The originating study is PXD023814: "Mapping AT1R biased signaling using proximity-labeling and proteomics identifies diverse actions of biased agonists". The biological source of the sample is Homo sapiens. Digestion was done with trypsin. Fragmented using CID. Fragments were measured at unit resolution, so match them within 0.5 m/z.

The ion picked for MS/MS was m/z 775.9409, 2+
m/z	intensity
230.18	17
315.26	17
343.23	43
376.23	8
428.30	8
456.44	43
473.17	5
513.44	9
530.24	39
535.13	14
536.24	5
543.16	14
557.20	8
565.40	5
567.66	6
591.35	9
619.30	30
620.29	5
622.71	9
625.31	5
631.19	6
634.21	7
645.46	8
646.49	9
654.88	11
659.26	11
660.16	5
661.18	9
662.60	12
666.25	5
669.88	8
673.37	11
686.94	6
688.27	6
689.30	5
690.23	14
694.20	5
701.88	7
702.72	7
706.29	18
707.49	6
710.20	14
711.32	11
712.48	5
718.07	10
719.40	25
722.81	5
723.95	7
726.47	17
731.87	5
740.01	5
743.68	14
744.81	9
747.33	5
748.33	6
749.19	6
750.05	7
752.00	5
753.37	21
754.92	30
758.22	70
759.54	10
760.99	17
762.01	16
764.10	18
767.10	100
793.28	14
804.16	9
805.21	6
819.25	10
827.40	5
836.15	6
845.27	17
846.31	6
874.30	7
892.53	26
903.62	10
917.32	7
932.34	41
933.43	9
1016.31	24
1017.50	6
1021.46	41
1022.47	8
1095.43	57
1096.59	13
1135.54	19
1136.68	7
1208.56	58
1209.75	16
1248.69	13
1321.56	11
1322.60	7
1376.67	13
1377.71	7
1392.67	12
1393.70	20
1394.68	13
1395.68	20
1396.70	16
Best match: (+229.16)-LLYSSVENIQR, very high
Monoisotopic mass: 1549.8667 Da
Bonds covered: 10 of 10
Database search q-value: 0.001
Protein match: Junction plakoglobin (JUP, P14923)
Residues: 592-602
Observed mass: 1549.867 Da
Residues whose order the peaks leave open: none
Explained peaks:
767.10 p-H2O++
758.22 y6
1208.56 y10
1095.43 y9
456.44 b2
343.23 b1
1021.46 b7
932.34 y8
530.24 y4
619.30 b3
892.53 b6
1135.54 b8
706.29 b4
315.26 a1
845.27 y7
1209.75 y10 iso1
793.28 b5
1248.69 b9
1096.59 y9 iso1
1376.67 b10
659.26 y5
591.35 a3
933.43 y8 iso1
428.30 a2
1022.47 b7 iso1
1377.71 b10 iso1
1136.68 b8 iso1
688.27 b4-H2O
846.31 y7 iso1
707.49 b4 iso1
660.16 y5 iso1
827.40 y7-H2O
620.29 b3 iso1